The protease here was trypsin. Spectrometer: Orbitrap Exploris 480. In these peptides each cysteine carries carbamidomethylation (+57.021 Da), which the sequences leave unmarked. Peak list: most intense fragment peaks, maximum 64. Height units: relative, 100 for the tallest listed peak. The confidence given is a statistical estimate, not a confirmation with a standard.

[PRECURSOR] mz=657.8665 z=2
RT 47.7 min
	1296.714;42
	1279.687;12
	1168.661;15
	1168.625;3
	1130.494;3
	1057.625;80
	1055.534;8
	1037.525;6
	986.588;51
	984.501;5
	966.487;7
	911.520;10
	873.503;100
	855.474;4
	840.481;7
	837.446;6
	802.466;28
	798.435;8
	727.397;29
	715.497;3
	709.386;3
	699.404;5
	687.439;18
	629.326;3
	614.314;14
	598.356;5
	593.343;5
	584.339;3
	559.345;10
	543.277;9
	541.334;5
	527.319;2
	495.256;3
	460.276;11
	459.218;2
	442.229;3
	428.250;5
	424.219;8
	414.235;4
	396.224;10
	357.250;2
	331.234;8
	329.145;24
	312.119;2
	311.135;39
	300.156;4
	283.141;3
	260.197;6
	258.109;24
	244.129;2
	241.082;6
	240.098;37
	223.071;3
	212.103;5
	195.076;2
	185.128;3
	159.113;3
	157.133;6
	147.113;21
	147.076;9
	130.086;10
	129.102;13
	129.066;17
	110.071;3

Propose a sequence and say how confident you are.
{"EQAIADKVEAIK": "99%"}

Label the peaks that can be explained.
147.113 -> y1 | 260.197 -> y2 | 331.234 -> y3 | 460.276 -> y4 | 559.345 -> y5 | 687.439 -> y6 | 802.466 -> y7 | 873.503 -> y8 | 986.588 -> y9 | 1057.625 -> y10 | 593.343 -> y11 2+ | 258.109 -> b2 | 329.145 -> b3 | 442.229 -> b4 | 984.501 -> b9 | 1055.534 -> b10 | 1168.625 -> b11 | 129.102 -> y1-H2O | 130.086 -> y1-NH3 | 541.334 -> y5-H2O | 428.250 -> y8-H2O 2+ | 1168.661 -> y11-NH3 | 584.339 -> y11-H2O 2+ | 240.098 -> b2-H2O | 241.082 -> b2-NH3 | 311.135 -> b3-H2O | 312.119 -> b3-NH3 | 424.219 -> b4-H2O | 495.256 -> b5-H2O | 837.446 -> b8-H2O | 966.487 -> b9-H2O | 1037.525 -> b10-H2O | 414.235 -> a4 | 157.133 -> internal AI-CO | 185.128 -> internal AI | 244.129 -> internal DK | 300.156 -> internal IAD

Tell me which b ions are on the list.
b2, b3, b4, b9, b10 and b11.